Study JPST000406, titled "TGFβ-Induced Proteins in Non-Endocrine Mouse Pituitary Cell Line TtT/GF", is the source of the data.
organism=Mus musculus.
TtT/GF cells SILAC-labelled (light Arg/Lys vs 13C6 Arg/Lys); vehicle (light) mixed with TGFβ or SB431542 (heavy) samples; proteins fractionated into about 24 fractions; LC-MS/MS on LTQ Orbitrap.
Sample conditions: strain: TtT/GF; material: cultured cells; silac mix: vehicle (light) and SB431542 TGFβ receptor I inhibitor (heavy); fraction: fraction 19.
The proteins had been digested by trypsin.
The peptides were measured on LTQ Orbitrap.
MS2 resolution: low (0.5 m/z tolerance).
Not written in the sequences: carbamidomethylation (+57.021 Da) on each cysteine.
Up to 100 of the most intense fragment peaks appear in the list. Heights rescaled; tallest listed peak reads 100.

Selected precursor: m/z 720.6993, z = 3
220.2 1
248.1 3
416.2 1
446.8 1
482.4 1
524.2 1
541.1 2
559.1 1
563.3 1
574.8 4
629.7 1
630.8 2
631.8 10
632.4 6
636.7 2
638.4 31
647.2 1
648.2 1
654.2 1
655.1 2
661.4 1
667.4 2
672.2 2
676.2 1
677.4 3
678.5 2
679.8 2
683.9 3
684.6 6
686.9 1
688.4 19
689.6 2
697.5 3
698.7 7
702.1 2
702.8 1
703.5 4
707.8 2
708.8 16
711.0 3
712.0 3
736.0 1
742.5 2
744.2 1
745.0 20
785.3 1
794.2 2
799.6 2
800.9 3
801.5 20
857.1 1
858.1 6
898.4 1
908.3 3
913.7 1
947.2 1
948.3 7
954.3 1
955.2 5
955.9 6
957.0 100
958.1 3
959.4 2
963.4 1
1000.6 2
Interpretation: CSPTLLLLNGQAACHSAQGR[+6.0201] [0.99]
Elemental formula: C82[13C]6H148N30O29S2
Protein match: Coatomer subunit epsilon (Cope, O89079)
Neutral mass: 2159.076 Da
Identified fragments: b2 248.1, y11^2 574.8, y12^2 631.8, y18^3 638.4, b6 672.2, y13^2 688.4, y14^2 745.0, y15^2 801.5, y16^2 858.1, y18^2 957.0